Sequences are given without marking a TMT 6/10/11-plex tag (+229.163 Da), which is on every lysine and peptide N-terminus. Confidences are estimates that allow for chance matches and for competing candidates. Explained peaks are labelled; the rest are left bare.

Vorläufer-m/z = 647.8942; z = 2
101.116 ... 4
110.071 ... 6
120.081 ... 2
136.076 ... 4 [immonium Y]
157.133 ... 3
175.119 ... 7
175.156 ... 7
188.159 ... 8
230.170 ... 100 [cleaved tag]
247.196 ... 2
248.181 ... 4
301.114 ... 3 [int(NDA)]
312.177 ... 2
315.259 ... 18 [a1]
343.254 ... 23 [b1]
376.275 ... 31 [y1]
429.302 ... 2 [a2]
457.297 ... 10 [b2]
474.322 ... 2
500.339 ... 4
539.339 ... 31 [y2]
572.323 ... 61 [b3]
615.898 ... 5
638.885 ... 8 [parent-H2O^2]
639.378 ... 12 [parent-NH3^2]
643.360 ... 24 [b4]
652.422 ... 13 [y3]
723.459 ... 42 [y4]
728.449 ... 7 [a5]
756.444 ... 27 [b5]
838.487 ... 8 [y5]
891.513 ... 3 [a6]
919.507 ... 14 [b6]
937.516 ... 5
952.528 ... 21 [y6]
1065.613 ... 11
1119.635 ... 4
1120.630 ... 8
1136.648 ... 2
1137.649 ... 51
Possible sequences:
- LNDALYK (50%)
- INDALYK (50%)

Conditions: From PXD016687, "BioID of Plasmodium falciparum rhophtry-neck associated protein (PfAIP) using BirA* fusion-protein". Species sampled: Plasmodium falciparum. The protease here was trypsin.